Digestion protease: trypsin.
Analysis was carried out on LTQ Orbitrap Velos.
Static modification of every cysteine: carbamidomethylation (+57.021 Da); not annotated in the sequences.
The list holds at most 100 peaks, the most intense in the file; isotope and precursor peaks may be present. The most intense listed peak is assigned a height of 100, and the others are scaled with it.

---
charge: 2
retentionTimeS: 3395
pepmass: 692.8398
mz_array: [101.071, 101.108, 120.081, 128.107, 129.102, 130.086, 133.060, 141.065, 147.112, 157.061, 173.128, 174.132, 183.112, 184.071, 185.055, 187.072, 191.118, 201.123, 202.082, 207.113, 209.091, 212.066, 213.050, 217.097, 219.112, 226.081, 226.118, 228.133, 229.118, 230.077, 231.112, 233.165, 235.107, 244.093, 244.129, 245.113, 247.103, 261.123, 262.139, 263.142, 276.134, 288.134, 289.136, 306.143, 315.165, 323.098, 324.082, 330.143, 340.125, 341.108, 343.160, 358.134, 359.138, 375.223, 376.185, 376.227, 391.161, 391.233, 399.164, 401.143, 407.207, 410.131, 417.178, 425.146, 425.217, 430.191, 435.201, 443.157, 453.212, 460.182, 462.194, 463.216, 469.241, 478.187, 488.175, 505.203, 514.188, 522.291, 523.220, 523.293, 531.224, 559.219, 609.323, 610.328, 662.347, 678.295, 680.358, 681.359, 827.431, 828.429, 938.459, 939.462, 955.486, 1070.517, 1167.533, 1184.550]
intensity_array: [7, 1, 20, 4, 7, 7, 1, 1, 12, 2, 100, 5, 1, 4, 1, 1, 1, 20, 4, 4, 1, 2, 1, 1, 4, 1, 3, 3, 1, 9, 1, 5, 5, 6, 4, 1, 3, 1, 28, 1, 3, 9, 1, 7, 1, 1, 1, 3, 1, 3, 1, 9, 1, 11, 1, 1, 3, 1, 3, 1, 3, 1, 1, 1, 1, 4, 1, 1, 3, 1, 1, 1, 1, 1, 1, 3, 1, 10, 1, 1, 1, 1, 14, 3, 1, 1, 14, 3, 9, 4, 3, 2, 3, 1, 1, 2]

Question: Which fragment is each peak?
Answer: 147.112 is y1, 262.139 is y2, 375.223 is y3, 522.291 is y4, 609.323 is y5, 680.358 is y6, 827.431 is y7, 955.486 is y8, 1070.517 is y9, 1184.550 is y10, 201.123 is b2, 315.165 is b3, 430.191 is b4, 129.102 is y1-H2O, 130.086 is y1-NH3, 244.129 is y2-H2O, 245.113 is y2-NH3, 662.347 is y6-H2O, 938.459 is y8-NH3, 469.241 is y8-H2O^2+, 1167.533 is y10-NH3, 183.112 is b2-H2O, 173.128 is a2, 191.118 is int FA-CO, 202.082 is int NN[Deamidated]-CO, 207.113 is int SF-CO, 217.097 is int SF-H2O, 219.112 is int FA, 228.133 is int LN, 229.118 is int ID, 230.077 is int NN[Deamidated], 235.107 is int SF, 244.093 is int N[Deamidated]Q, 276.134 is int QF, 288.134 is int FAS-H2O, 306.143 is int FAS, 343.160 is int LNN[Deamidated], 358.134 is int NN[Deamidated]Q, 376.185 is int FID, 391.161 is int N[Deamidated]QF, 453.212 is int FASF, 462.194 is int N[Deamidated]QFA, 463.216 is int SFID, 505.203 is int NN[Deamidated]QF, 101.071 is Imm-Q, 101.108 is Imm-K, 120.081 is Imm-F, 174.132 is a2 isotope, 263.142 is y2 isotope, 289.136 is int FAS-H2O isotope, 359.138 is int NN[Deamidated]Q isotope, 376.227 is y3 isotope, 523.293 is y4 isotope, 610.328 is y5 isotope, 681.359 is y6 isotope, 828.429 is y7 isotope, 939.462 is y8-NH3 isotope

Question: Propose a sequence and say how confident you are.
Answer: SLNN[Deamidated]QFASFIDK, probable